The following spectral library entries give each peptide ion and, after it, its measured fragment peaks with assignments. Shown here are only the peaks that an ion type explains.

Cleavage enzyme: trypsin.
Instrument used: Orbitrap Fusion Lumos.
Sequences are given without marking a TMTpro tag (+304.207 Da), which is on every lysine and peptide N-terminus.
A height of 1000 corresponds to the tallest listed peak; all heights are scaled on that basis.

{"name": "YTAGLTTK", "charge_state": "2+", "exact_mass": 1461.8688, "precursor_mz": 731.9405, "ms2": [[305.214,446,"cleaved tag"],[440.283,265,"a1"],[451.320,591,"y1"],[468.277,986,"b1"],[551.310,78,"b2-H2O"],[552.367,495,"y2"],[569.326,503,"b2"],[622.350,116,"b3-H2O"],[640.363,580,"b3"],[653.415,1000,"y3"],[697.382,571,"b4"],[722.937,229,"precursor-H2O++"],[766.500,211,"y4"],[782.474,214,"a5"],[810.468,644,"b5"],[823.521,670,"y5"],[893.505,111,"b6-H2O"],[894.560,469,"y6"],[911.512,415,"b6"],[994.549,96,"b7-H2O"],[995.607,498,"y7"],[1012.564,187,"b7"]]}
ID confidence: 99%

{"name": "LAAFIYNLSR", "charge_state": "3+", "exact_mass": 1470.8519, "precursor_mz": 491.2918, "ms2": [[120.080,385,"immonium F"],[136.075,193,"immonium Y"],[175.119,89,"y1"],[228.133,38,"internal NL"],[245.123,59,"y2-NH3"],[262.151,60,"y2"],[278.113,101,"internal YN"],[305.214,43,"cleaved tag"],[358.208,28,"y3-NH3"],[375.234,116,"y3"],[390.303,82,"a1"],[391.196,34,"internal IYN"],[418.297,217,"b1"],[472.249,66,"y4-NH3"],[489.277,360,"y4"],[489.335,441,"b2"],[532.377,95,"a3"],[560.372,1000,"b3"],[635.315,85,"y5-NH3"],[652.339,780,"y5"],[679.448,140,"a4"],[707.440,569,"b4"],[765.424,268,"y6"],[820.530,61,"b5"],[912.495,44,"y7"]]}
ID confidence: 99%

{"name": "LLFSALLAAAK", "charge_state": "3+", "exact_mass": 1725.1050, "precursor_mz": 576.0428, "ms2": [[418.298,295,"b1"],[451.319,480,"y1"],[522.357,617,"y2"],[531.384,163,"b2"],[593.393,562,"y3"],[664.432,272,"y4"],[678.452,329,"b3"],[747.472,352,"b4-H2O"],[765.484,218,"b4"],[818.509,183,"b5-H2O"],[836.520,1000,"b5"],[949.603,517,"b6"]]}
ID confidence: 99%

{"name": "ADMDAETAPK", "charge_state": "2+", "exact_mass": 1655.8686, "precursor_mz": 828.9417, "ms2": [[305.214,61,"cleaved tag"],[348.258,35,"a1"],[376.253,102,"b1"],[451.319,64,"y1"],[491.279,244,"b2"],[548.373,1000,"y2"],[594.327,15,"a3"],[619.411,190,"y3"],[622.318,67,"b3"],[702.447,10,"y4-H2O"],[720.458,134,"y4"],[737.346,316,"b4"],[780.388,18,"a5"],[808.383,139,"b5"],[819.939,68,"precursor-H2O++"],[831.490,14,"y5-H2O"],[849.500,55,"y5"],[909.425,45,"a6"],[920.537,135,"y6"],[937.426,256,"b6"],[1010.473,33,"a7"],[1020.464,95,"b7-H2O"],[1035.561,30,"y7"],[1038.473,253,"b7"],[1081.514,36,"a8"],[1091.499,153,"b8-H2O"],[1109.510,330,"b8"],[1166.607,66,"y8"],[1206.560,10,"b9"],[1281.624,40,"y9"]]}
ID confidence: 99%